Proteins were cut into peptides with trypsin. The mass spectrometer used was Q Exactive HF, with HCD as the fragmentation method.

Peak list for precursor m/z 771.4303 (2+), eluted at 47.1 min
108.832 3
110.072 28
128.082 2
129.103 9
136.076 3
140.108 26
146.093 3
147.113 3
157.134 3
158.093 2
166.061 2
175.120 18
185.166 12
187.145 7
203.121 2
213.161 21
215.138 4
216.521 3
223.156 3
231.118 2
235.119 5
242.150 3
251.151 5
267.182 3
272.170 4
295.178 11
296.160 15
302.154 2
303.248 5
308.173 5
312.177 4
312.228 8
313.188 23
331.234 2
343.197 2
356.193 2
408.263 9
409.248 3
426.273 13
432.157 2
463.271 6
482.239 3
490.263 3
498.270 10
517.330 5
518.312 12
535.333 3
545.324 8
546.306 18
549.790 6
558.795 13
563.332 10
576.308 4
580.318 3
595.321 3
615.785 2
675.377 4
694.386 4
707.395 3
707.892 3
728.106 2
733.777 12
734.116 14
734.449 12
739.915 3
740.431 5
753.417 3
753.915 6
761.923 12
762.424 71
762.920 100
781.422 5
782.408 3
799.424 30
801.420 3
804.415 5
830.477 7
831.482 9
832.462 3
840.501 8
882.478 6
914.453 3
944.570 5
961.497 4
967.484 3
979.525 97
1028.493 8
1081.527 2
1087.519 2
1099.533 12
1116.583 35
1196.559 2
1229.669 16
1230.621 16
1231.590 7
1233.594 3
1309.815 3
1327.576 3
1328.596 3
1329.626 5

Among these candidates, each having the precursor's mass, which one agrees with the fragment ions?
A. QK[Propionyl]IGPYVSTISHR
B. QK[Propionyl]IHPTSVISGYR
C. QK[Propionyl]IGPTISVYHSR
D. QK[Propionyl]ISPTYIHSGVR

Answer: B (QK[Propionyl]IHPTSVISGYR).

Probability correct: 0.90
Annotation: 110.072 [imm H] | 136.076 [imm Y] | 158.093 [y1-NH3] | 175.120 [y1] | 185.166 [internal VI-CO] | 213.161 [internal VI] | 223.156 [internal IH-CO] | 235.119 [internal HP] | 251.151 [internal IH] | 295.178 [b2-H2O] | 296.160 [b2-NH3] | 313.188 [b2] | 408.263 [b3-H2O] | 409.248 [b3-NH3] | 426.273 [b3] | 482.239 [y4] | 490.263 [y9++] | 535.333 [a4] | 545.324 [b4-H2O] | 546.306 [b4-NH3] | 549.790 [y10-H2O++] | 558.795 [y10++] | 563.332 [b4] | 595.321 [y5] | 694.386 [y6] | 707.395 [y12++] | 707.892 [y12++ iso1] | 762.424 [p-H2O++] | 762.920 [p-NH3++] | 781.422 [y7] | 882.478 [y8] | 979.525 [y9] | 1116.583 [y10] | 1229.669 [y11]